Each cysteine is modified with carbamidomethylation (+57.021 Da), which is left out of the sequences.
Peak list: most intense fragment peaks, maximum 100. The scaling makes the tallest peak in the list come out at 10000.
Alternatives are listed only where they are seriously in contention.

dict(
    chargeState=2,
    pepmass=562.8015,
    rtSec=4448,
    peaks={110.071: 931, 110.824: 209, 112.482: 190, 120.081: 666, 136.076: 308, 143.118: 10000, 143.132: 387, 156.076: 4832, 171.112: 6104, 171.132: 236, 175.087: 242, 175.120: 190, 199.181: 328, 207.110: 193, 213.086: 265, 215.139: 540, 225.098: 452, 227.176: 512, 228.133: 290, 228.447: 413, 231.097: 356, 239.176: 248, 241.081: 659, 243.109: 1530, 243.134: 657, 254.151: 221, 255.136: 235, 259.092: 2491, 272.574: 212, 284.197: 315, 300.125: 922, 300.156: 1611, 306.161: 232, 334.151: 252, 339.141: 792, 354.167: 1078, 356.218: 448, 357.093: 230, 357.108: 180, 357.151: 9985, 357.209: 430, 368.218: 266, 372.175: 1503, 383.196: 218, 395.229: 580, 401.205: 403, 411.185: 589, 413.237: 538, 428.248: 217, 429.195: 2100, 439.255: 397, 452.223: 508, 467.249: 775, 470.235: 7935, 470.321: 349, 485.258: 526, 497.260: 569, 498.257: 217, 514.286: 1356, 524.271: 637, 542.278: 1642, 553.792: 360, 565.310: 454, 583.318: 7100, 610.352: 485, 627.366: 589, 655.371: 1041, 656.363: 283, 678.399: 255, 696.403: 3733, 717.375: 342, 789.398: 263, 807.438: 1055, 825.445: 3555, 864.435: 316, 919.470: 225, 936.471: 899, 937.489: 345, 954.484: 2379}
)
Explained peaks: 156.076 y1 +H, 243.109 y2 +S, 357.151 y4 +GG, 470.235 y5 +I, 583.318 y6 +L, 696.403 y7 +L, 825.445 y8 +E, 954.484 y9 +E, 171.112 b2 +GL, 300.156 b3 +E, 429.195 b4 +E, 542.278 b5 +L, 655.371 b6 +L, 225.098 y2-H2O, 339.141 y4-H2O, 452.223 y5-H2O, 565.310 y6-H2O, 807.438 y8-H2O, 936.471 y9-H2O, 411.185 b4-H2O, 524.271 b5-H2O, 143.118 a2, 401.205 a4, 514.286 a5, 627.366 a6, 553.792 precursor-H2O(2+), 199.181 int(LL-CO), 215.139 int(LE-CO), 227.176 int(LL), 228.133 int(IGG), 231.097 int(EE-CO), 241.081 int(EE-H2O), 243.134 int(LE), 259.092 int(EE), 284.197 int(LIG), 354.167 int(LEE-H2O), 356.218 int(ELL), 372.175 int(LEE), 485.258 int(LEEL), 110.071 immonium H
Proposed peptide: GLEELLIGGSH, high, 99%
Modifications: none
Monoisotopic mass: 1123.5873 Da
Bonds covered: 8 of 10
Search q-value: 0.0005
Organism: Rattus norvegicus
Peptide ends: one end was not made by the enzyme
Order not fixed by the main ion series: G1-L2

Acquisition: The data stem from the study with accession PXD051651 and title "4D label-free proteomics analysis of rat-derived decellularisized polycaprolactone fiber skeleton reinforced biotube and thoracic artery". Species: Rattus norvegicus. Recorded for this sample: material: decellularized polycaprolactone fiber reinforced biotube. The peptides come from proteins digested with trypsin. MS instrument: Orbitrap Fusion | fragmentation: HCD.